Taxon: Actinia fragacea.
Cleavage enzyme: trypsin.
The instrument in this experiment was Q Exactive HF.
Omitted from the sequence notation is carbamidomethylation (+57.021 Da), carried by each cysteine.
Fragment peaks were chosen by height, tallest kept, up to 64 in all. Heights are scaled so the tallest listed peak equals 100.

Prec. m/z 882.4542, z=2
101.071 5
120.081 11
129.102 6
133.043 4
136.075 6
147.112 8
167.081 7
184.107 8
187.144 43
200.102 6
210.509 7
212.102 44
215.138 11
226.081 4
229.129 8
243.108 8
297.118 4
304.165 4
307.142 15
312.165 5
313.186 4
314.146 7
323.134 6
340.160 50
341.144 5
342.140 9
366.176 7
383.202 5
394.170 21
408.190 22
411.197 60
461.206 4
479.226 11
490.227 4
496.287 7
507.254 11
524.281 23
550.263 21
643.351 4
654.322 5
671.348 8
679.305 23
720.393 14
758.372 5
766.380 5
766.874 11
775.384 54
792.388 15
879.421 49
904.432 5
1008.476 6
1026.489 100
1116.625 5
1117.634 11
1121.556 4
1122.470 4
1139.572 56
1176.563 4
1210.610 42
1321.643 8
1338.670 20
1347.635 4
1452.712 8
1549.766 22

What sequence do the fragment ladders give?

The precursor at m/z 882.4542, charge 2+, has a neutral mass of 1762.894 Da.

y series, read from the C-terminus, starting from water plus a proton (19.018):
y1 147.112: +128.094 = K
y2 307.142: +160.030 = C(+57.02)
y3 408.190: +101.048 = T
y4 479.226: +71.036 = A
y5 550.263: +71.037 = A
y6 679.305: +129.042 = E
y7 792.388: +113.083 = L/I
y8 879.421: +87.033 = S
y9 1026.489: +147.068 = F
y10 1139.572: +113.083 = L/I
y11 1210.610: +71.038 = A
y12 1338.670: +128.060 = Q
y13 1452.712: +114.042 = N
y14 1549.766: +97.054 = P
Taking the last y ion from MH+ leaves 214.14 = maybe L/I + T; order not shown

Result: {214.14}PNQALFSLEAATCK, incomplete where a mass is shown. Each L may be isoleucine.

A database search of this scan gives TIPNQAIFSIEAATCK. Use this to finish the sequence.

TI accounts for the 214.14 gap (calc. 214.132).
The whole peptide comes to 1762.892 Da, against 1762.894 measured.

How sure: confident
Ion assignments: 1026.489 y9, 411.197 PNQA internal, 1139.572 y10, 775.384 y14 2+, 340.160 PNQ internal, 879.421 y8, 212.102 PN internal, 187.144 a2, 1210.610 y11, 679.305 y6, 524.281 PNQAI internal, 1549.766 y14, 408.190 y3, 550.263 y5, 1338.670 y12, 307.142 y2, 792.388 y7, 766.874 y14-NH3 2+, 215.138 b2, 479.226 y4, 120.081 imm(F), 147.112 y1, 671.348 PNQAIF internal, 1321.643 y12-NH3, 184.107 PN-CO internal, 243.108 NQ internal, 1452.712 y13, 314.146 NQA internal, 129.102 y1-H2O, 200.102 QA internal, 1008.476 y9-H2O, 766.380 y14-H2O 2+, 101.071 imm(Q), 313.186 QAI internal, 1121.556 y10-H2O, 133.043 imm(C(cam))